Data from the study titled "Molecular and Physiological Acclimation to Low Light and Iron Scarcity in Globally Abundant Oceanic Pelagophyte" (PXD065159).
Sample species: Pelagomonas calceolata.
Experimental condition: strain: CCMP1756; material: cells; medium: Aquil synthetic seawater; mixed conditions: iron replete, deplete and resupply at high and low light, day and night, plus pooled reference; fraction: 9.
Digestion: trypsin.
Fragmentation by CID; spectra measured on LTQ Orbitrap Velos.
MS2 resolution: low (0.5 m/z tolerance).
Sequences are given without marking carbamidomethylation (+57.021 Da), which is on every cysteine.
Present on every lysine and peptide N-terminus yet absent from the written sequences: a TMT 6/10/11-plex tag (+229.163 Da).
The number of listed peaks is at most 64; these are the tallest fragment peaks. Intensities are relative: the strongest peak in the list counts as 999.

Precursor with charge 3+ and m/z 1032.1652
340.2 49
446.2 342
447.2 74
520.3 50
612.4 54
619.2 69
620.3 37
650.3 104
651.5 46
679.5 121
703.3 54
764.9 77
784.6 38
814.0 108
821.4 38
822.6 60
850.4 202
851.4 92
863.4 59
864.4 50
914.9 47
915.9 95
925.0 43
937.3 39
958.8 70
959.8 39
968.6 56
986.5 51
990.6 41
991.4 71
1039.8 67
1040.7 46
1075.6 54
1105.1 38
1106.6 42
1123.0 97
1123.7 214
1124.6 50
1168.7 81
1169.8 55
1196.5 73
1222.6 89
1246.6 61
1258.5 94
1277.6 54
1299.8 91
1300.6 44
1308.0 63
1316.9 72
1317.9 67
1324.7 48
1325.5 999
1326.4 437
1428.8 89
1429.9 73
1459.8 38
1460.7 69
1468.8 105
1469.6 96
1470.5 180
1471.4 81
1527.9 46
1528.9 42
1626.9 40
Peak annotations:
1325.5  y(21)++
446.2  b(2)
850.4  b(5)
679.5  y(3)
814.0  y(12)++
1468.8  b(11)
650.3  y(9)++
1123.0  y(18)++
1469.6  b(11) iso1
851.4  b(5) iso1
1299.8  y(9)
1222.6  b(9)
1428.8  y(10)
1168.7  y(8)
447.2  b(2) iso1
1429.9  y(10) iso1
1460.7  b(22)++
1039.8  y(7)
968.6  y(6)
1169.8  y(8) iso1
1075.6  b(8)
703.3  b(4)
1040.7  y(7) iso1
1527.9  y(11)
1300.6  y(9) iso1
1528.9  y(11) iso1
990.6  a(7)
1626.9  y(12)
937.3  y(14)++
784.6  b(12)++
Match: TDPCFPAGFMDVVEMEASSDKFR, 0.99
Mods: only the fixed ones | Formula: C130[13C]8H210N30[15N]2O42S3 | Backbone bonds with an ion: 14 of 22 | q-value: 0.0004 | Species: Pelagomonas calceolata | Order taken from the database: T1-D2, P3-C4, P6-G8, M10-D11, S18-D20, K21-F22